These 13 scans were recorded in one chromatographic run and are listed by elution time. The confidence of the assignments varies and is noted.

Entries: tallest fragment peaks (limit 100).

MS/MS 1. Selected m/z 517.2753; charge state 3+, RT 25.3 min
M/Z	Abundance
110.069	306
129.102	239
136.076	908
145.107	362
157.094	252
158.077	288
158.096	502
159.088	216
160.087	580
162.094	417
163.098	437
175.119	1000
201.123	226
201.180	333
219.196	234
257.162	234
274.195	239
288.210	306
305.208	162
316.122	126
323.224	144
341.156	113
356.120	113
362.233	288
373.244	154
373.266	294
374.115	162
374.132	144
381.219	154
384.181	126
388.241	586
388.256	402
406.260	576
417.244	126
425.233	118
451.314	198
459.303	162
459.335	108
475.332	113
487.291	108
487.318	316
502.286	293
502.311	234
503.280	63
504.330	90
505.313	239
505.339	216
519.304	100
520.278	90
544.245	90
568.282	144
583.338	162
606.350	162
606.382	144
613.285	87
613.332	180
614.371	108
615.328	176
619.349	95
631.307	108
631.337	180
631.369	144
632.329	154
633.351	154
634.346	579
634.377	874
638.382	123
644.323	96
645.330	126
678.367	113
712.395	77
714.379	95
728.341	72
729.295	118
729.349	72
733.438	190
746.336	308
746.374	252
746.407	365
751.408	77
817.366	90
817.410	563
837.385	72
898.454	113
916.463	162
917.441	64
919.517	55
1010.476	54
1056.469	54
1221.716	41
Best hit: [iTRAQ8plex]-TVEVADEEVVR [strong]
Chemical formula: C59[13C]7H112N17[15N]O24
Protein's organism: Felis catus
Measured neutral mass: 1548.804 Da
Identified fragments:
175.119 → y1
257.162 → y2-NH3
406.260 → b1
487.318 → b2-H2O
505.339 → b2
606.382 → a3
613.332 → y5-H2O
631.337 → y5
634.377 → b3
729.349 → y6-NH3
733.438 → b4
746.374 → y6
817.410 → y7
898.454 → y8-H2O
916.463 → y8
919.517 → b6

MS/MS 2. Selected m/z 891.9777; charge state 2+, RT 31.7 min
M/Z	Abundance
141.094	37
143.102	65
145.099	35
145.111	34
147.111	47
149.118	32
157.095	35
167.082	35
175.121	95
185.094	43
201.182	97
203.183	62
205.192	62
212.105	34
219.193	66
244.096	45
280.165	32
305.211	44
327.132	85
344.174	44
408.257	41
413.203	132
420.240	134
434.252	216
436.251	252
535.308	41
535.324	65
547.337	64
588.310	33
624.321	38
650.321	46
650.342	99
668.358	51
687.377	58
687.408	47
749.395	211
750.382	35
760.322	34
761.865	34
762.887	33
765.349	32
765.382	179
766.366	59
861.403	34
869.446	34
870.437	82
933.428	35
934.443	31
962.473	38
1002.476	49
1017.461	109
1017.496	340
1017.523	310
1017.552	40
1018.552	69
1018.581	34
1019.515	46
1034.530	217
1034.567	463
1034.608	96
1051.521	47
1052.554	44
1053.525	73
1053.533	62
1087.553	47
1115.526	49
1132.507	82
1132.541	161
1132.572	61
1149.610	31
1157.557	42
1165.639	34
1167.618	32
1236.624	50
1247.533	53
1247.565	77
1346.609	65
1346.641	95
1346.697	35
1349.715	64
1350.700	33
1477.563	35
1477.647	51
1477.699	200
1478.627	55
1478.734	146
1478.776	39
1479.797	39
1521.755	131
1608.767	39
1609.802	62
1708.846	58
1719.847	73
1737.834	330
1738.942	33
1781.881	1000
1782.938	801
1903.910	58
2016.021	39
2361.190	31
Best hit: [iTRAQ8plex]-ELSDPAGAVIYTSR [strong]
Chemical formula: C71[13C]7H127N20[15N]O26
Protein's organism: Felis catus
Measured neutral mass: 1781.941 Da
Identified fragments:
175.121 → y1
305.211 → whole tag
434.252 → b1
547.337 → b2
749.395 → b4
1017.523 → y10-NH3
1034.567 → y10
1132.572 → y11-NH3
1149.610 → y11
1236.624 → y12
1349.715 → y13

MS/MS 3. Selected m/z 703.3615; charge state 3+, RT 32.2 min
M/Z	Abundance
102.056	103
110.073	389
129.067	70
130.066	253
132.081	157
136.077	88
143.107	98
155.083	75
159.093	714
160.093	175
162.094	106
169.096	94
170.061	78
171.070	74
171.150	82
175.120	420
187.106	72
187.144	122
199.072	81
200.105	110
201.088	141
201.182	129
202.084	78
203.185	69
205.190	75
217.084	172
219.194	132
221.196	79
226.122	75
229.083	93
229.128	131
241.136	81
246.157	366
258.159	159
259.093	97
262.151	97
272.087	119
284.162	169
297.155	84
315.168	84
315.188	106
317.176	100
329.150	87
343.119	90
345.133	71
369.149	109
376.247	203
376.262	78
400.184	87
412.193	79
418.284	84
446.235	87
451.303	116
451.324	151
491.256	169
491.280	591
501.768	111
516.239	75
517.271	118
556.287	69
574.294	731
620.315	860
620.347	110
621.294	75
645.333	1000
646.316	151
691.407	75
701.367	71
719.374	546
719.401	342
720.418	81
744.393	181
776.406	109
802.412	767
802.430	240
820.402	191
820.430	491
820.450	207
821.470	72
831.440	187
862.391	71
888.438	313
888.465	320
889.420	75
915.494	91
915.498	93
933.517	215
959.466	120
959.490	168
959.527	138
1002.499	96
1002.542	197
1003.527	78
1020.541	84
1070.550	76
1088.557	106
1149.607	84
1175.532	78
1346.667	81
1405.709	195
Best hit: [iTRAQ8plex]-ADEVTLSEAGSVAGAAEAR [very strong]
Chemical formula: C80[13C]7H146N25[15N]O34
Protein's organism: Felis catus
Measured neutral mass: 2107.063 Da
Identified fragments:
102.056 → E immonium
129.067 → internal-AG
169.096 → internal-SV-H2O
175.120 → y1
187.106 → internal-SV
199.072 → internal-SE-H2O
200.105 → internal-AGA
201.088 → internal-EA
217.084 → internal-SE
229.128 → y2-NH3
246.157 → y2
315.168 → internal-AGSV
376.247 → b1
446.235 → y4
491.280 → b2
517.271 → y5
556.287 → y6-H2O
574.294 → y6
620.315 → b3
645.333 → y7
701.367 → b4-H2O
719.401 → b4
744.393 → y8
802.430 → b5-H2O
820.430 → b5
831.440 → y9
888.465 → y10
915.498 → b6-H2O
933.517 → b6
959.490 → y11
1002.542 → b7-H2O
1020.541 → b7
1149.607 → b8
1346.667 → b11-H2O

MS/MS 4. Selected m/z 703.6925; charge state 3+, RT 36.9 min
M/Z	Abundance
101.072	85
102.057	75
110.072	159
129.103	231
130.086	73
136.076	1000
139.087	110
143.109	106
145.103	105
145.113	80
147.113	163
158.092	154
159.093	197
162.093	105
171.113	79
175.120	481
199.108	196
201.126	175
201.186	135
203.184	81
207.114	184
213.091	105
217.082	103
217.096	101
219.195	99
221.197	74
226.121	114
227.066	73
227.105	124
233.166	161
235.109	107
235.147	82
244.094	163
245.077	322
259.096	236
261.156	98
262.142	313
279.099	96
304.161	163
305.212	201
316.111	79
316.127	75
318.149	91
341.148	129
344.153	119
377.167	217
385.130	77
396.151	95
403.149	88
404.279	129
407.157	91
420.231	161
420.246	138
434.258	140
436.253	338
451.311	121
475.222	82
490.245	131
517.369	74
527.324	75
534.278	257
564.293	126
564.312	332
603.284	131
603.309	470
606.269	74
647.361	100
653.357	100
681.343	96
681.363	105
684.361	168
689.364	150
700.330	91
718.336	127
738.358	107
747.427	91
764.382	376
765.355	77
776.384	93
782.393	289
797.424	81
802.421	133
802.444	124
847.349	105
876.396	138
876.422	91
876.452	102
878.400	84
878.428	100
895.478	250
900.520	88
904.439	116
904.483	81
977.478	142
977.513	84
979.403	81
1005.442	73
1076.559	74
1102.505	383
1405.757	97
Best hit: [iTRAQ8plex]-DNFTLIPEGTNGIEER [very strong]
Chemical formula: C84[13C]7H145N24[15N]O32
Protein's organism: Felis catus
Measured neutral mass: 2108.056 Da
Identified fragments:
158.092 → y1-NH3
175.120 → y1
304.161 → y2
305.212 → whole tag
420.246 → b1
534.278 → b2
603.309 → y5
653.357 → a3
681.343 → b3
700.330 → y6-NH3
764.382 → b4-H2O
782.393 → b4
895.478 → b5

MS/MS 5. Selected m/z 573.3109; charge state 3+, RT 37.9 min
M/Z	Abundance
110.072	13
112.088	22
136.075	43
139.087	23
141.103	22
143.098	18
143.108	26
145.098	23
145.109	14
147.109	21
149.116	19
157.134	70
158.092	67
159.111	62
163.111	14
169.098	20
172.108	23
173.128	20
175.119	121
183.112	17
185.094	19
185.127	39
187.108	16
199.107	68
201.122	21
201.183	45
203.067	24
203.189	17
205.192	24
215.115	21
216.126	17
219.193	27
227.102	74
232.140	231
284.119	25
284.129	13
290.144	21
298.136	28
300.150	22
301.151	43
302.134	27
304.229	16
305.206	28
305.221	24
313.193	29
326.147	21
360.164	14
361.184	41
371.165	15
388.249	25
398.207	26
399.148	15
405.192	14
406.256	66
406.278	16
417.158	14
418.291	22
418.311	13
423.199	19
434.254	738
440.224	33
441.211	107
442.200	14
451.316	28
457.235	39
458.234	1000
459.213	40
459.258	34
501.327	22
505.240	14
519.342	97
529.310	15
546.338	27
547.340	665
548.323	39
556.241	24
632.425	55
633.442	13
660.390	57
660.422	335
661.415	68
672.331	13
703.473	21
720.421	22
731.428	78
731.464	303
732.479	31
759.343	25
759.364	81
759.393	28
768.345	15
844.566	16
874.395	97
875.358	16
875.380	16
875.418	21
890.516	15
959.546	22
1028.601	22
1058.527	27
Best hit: [iTRAQ8plex]-ELLALDSVDPEGR [very strong]
Chemical formula: C67[13C]7H124N19[15N]O26
Protein's organism: Felis catus
Measured neutral mass: 1716.911 Da
Identified fragments:
112.088 → R-NH3 immonium
157.134 → internal-LA-CO
158.092 → y1-NH3
159.111 → internal-SV-CO
169.098 → internal-SV-H2O
175.119 → y1
185.127 → internal-LA
187.108 → internal-SV
199.107 → internal-PE-CO
203.067 → internal-DS
215.115 → y2-NH3
227.102 → internal-PE
232.140 → y2
302.134 → internal-DSV
361.184 → y3
406.256 → a1
434.254 → b1
440.224 → y4-H2O
441.211 → y4-NH3
458.234 → y4
519.342 → a2
547.340 → b2
556.241 → y5-NH3
632.425 → a3
660.422 → b3
672.331 → y6
731.464 → b4
759.364 → y7
874.395 → y8
1028.601 → b7-H2O
1058.527 → y10

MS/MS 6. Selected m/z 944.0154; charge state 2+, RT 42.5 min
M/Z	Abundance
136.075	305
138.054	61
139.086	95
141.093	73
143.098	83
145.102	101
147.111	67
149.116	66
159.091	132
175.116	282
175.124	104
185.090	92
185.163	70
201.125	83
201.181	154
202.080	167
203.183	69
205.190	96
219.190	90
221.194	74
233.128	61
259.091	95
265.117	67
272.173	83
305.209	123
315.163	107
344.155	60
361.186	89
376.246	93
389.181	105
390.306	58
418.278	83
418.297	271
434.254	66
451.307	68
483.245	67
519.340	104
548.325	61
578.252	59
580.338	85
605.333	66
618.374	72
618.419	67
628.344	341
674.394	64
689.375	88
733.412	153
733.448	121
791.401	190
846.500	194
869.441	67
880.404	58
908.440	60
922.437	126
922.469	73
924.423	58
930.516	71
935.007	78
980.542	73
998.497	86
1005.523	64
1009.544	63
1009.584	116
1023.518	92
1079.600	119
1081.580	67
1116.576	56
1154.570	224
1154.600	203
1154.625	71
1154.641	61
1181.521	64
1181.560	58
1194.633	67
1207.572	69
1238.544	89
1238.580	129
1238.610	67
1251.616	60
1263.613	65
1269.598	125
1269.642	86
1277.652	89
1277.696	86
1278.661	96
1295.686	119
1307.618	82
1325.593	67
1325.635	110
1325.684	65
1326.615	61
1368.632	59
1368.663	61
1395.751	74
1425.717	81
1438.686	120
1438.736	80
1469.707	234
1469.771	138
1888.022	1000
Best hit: [iTRAQ8plex]-LTVDGVETYMVVTR [very strong]
Chemical formula: C76[13C]7H139N20[15N]O26S
Protein's organism: Felis catus
Measured neutral mass: 1886.016 Da
Identified fragments:
136.075 → Y immonium
175.116 → y1
305.209 → whole tag
390.306 → a1
418.297 → b1
519.340 → b2
605.333 → y5
618.419 → b3
733.448 → b4
869.441 → y7
935.007 → precursor-H2O^2
998.497 → y8
1154.600 → y10
1251.616 → y11-H2O
1269.598 → y11
1368.663 → y12
1469.707 → y13

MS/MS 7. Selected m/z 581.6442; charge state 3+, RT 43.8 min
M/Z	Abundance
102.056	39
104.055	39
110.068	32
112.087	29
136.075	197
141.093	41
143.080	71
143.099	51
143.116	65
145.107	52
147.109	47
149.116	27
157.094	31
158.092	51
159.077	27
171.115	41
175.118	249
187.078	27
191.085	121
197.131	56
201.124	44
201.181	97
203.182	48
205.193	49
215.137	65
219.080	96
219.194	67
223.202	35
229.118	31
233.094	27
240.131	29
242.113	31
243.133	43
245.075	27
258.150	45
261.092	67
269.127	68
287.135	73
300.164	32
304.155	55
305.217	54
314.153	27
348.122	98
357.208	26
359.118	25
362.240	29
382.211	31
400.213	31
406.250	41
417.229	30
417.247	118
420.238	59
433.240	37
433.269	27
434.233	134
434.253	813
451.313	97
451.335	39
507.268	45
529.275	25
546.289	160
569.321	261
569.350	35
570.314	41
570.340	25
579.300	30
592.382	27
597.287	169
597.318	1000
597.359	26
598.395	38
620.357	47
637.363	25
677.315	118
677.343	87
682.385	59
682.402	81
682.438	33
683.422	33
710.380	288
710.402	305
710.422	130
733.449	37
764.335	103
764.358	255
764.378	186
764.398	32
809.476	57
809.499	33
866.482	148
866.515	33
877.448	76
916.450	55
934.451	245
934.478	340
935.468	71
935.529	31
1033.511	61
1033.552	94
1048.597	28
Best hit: [iTRAQ8plex]-EYIVGLSMEIER [very strong]
Chemical formula: C70[13C]7H127N18[15N]O24S
Protein's organism: Felis catus
Measured neutral mass: 1741.911 Da
Identified fragments:
102.056 → E immonium
104.055 → M immonium
112.087 → R-NH3 immonium
136.075 → Y immonium
158.092 → y1-NH3
171.115 → internal-GL
175.118 → y1
191.085 → internal-SM-CO
201.124 → internal-LS
215.137 → internal-EI-CO
219.080 → internal-SM
233.094 → internal-ME-CO
243.133 → internal-EI
261.092 → internal-ME
287.135 → y2-NH3
348.122 → internal-SME
400.213 → y3-NH3
417.247 → y3
434.253 → b1
546.289 → y4
569.321 → a2
579.300 → b2-H2O
597.318 → b2
677.315 → y5
682.402 → a3
710.402 → b3
764.358 → y6
809.476 → b4
866.482 → b5
877.448 → y7
916.450 → y8-H2O
934.478 → y8
1033.552 → y9
1048.597 → b7-H2O

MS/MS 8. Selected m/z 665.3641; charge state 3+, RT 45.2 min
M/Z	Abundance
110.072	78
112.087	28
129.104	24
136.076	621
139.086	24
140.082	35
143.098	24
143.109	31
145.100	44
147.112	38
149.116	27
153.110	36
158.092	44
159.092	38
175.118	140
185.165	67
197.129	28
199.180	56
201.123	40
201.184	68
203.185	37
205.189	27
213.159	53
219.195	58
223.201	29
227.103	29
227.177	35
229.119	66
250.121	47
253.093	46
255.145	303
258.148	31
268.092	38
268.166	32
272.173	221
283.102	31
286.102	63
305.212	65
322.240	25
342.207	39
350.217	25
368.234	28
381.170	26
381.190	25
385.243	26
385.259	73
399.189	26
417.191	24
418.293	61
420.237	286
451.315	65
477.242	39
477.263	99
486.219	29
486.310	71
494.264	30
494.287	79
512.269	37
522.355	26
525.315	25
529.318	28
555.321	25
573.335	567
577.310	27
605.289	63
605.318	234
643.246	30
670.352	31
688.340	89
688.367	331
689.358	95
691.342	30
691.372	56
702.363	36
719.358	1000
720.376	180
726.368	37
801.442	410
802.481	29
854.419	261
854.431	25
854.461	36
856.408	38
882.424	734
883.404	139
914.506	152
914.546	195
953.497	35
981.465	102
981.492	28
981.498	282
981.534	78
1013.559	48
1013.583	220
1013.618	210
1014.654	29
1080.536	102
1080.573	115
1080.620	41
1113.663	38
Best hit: [iTRAQ8plex]-DGQNYVVLLDSTLPR [very strong]
Chemical formula: C81[13C]7H144N23[15N]O28
Measured neutral mass: 1993.070 Da
Identified fragments:
112.087 → R-NH3 immonium
136.076 → Y immonium
158.092 → y1-NH3
175.118 → y1
185.165 → internal-VL-CO
199.180 → internal-LL-CO
201.123 → internal-LD-CO
213.159 → internal-VL
227.177 → internal-LL
229.119 → internal-LD
255.145 → y2-NH3
272.173 → y2
305.212 → whole tag
368.234 → y3-NH3
385.259 → y3
420.237 → b1
477.263 → b2
486.310 → y4
555.321 → y5-H2O
573.335 → y5
605.318 → b3
670.352 → y6-H2O
688.367 → y6
719.358 → b4
801.442 → y7
854.431 → a5
882.424 → b5
914.546 → y8
953.497 → a6
981.492 → b6
1013.583 → y9
1080.573 → b7

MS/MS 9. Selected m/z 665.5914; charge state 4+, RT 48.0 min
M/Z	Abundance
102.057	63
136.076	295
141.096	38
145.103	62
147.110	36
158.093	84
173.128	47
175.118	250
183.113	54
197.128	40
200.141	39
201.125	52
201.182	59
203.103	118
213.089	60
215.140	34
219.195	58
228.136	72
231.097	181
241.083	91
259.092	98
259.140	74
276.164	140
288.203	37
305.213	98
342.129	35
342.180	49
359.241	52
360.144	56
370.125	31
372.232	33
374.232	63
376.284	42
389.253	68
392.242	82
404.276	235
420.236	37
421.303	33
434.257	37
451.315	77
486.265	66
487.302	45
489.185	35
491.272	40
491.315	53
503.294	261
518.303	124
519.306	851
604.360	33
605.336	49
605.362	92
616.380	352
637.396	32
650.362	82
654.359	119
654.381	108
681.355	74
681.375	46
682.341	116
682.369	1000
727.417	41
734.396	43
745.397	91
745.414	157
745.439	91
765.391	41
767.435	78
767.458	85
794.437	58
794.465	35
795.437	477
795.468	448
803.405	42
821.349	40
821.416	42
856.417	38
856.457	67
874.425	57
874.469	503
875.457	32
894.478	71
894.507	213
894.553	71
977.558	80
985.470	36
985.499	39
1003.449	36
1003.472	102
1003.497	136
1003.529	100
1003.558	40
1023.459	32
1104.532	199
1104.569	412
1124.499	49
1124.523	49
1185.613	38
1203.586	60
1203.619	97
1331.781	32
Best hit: [iTRAQ8plex]-SVNESLNNLFITEEDYQALR [strong]
Chemical formula: C109[13C]7H183N30[15N]O40
Protein's organism: Felis catus
Measured neutral mass: 2658.336 Da
Identified fragments:
136.076 → Y immonium
158.093 → y1-NH3
175.118 → y1
288.203 → y2
305.213 → whole tag
359.241 → y3
392.242 → b1
487.302 → y4
491.315 → b2
605.362 → b3
650.362 → y5
734.396 → b4
765.391 → y6
803.405 → b5-H2O
821.416 → b5
1023.459 → y8
1124.523 → y9

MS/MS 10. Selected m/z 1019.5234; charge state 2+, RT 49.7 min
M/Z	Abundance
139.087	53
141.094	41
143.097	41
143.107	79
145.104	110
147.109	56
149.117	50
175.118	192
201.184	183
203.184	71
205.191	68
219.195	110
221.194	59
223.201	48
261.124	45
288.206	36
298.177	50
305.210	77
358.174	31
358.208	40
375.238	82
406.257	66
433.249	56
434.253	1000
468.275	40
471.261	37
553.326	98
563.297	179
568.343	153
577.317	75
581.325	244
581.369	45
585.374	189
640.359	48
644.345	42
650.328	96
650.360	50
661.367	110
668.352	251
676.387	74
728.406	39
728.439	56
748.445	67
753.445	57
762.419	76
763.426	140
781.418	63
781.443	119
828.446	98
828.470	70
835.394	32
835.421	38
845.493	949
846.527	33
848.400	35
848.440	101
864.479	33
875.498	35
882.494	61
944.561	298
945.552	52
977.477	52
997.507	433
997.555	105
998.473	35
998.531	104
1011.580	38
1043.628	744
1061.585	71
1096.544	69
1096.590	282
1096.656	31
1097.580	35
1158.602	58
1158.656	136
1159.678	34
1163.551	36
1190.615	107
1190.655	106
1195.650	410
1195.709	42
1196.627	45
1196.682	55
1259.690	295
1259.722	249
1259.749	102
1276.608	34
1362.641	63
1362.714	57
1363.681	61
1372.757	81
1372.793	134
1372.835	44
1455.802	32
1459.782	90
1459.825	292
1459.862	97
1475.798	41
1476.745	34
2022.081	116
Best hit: [iTRAQ8plex]-EELGDEWLTPELFR [very strong]
Chemical formula: C86[13C]7H140N21[15N]O29
Protein's organism: Felis catus
Measured neutral mass: 2037.032 Da
Identified fragments:
175.118 → y1
305.210 → whole tag
406.257 → a1
434.253 → b1
563.297 → b2
644.345 → y5-NH3
661.367 → y5
676.387 → b3
762.419 → y6
848.440 → b5
875.498 → y7
977.477 → b6
1061.585 → y8
1163.551 → b7
1190.615 → y9

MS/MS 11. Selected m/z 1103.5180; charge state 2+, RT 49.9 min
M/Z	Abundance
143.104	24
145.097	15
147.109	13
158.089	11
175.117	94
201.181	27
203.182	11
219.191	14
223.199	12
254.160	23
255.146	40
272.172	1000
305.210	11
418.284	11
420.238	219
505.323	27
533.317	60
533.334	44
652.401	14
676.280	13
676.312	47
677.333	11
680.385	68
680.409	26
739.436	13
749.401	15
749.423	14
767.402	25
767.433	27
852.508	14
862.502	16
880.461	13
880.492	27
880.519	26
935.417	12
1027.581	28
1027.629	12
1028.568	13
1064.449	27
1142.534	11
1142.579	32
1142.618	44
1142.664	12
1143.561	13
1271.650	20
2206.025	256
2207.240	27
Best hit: [iTRAQ8plex]-DLFSLFDESGDGTMDPR [very strong]
Chemical formula: C88[13C]7H144N23[15N]O34S
Protein's organism: Felis catus
Measured neutral mass: 2205.021 Da
Identified fragments:
175.117 → y1
255.146 → y2-NH3
272.172 → y2
420.238 → b1
505.323 → a2
533.317 → b2
652.401 → a3
676.312 → y6
680.385 → b3
739.436 → a4
749.423 → b4-H2O
767.433 → b4
862.502 → b5-H2O
880.519 → b5
1027.581 → b6
1064.449 → y10
1142.618 → b7
1271.650 → b8
2206.025 → precursor

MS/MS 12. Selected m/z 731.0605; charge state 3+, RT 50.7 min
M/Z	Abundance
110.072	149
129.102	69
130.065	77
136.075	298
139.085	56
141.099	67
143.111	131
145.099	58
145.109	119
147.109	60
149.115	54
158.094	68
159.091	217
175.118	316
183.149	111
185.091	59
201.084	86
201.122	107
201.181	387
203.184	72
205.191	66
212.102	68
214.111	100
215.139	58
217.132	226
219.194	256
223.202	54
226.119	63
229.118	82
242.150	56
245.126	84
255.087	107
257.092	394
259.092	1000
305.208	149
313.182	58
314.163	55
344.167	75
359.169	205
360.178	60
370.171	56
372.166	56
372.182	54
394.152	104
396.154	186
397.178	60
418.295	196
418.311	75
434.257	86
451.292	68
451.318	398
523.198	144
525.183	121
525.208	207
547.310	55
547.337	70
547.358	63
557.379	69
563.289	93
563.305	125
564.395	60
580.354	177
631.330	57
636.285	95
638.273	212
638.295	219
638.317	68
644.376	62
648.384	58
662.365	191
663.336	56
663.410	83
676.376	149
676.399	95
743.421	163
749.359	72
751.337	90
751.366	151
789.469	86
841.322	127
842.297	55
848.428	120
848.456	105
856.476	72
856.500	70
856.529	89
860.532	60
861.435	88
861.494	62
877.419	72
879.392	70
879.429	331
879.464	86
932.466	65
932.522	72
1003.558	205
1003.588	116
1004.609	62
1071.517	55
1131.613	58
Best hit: [iTRAQ8plex]-EELIAELQDC[Carbamidomethyl]EGLIVR [weak]
Measured neutral mass: 2190.160 Da
Identified fragments:
158.094 → y1-NH3
175.118 → y1
434.257 → b1
557.379 → y5
563.305 → b2
648.384 → a3
676.376 → b3
789.469 → b4
879.464 → y15^2
1071.517 → y9-H2O

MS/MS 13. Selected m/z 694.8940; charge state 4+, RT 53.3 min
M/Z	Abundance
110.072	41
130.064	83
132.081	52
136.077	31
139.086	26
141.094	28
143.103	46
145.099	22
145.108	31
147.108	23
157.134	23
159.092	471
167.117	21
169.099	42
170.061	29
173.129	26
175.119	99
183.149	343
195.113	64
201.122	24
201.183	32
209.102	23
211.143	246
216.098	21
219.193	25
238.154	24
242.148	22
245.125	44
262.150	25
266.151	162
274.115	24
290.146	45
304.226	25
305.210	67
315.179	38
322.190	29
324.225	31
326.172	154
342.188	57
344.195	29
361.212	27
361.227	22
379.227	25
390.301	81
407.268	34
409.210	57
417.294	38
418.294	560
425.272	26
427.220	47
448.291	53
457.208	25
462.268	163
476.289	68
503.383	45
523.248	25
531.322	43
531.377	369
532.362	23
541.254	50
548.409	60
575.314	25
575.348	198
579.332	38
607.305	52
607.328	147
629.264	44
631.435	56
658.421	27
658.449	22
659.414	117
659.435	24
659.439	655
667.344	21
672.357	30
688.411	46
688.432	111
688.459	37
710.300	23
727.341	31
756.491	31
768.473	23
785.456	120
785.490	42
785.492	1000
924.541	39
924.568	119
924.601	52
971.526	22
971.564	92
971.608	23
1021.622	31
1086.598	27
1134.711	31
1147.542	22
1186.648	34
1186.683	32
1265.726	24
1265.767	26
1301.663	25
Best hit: [iTRAQ8plex]-LLQPPAPIMPLDTNWPLLTVSR [very strong]
Chemical formula: C122[13C]7H210N31[15N]O33S
Protein's organism: Felis catus
Measured neutral mass: 2775.547 Da
Identified fragments:
159.092 → W immonium
167.117 → internal-PP-CO
173.129 → internal-TV-CO
175.119 → y1
183.149 → internal-PI-CO
195.113 → internal-PP
201.122 → internal-TV
211.143 → internal-PI
216.098 → internal-TN
242.148 → internal-LQ
245.125 → y2-NH3
262.150 → y2
266.151 → internal-PPA
305.210 → whole tag
324.225 → internal-PLL
326.172 → internal-PLD
344.195 → y3-NH3
390.301 → a1
418.294 → b1
425.272 → internal-PLLT
427.220 → internal-PLDT
457.208 → internal-MPLD
462.268 → y4
503.383 → a2
531.377 → b2
575.348 → y5
607.328 → internal-PPAPIM
631.435 → a3
659.439 → b3
667.344 → internal-PIMPLD
688.432 → y6
727.341 → internal-PLDTNW
756.491 → b4
768.473 → y7-NH3
785.490 → y7
924.568 → b6
971.564 → y8
1021.622 → b7
1134.711 → b8
1186.648 → y10
1265.767 → b9
1301.663 → y11

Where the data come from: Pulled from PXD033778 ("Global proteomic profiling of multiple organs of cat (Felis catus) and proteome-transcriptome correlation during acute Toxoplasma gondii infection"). Origin (species): Felis catus. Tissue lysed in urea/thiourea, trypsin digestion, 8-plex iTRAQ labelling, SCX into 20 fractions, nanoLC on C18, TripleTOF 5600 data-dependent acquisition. Recorded for this sample: time: 7 days post-infection. The protease here was trypsin. Instrument of acquisition: TripleTOF 5600.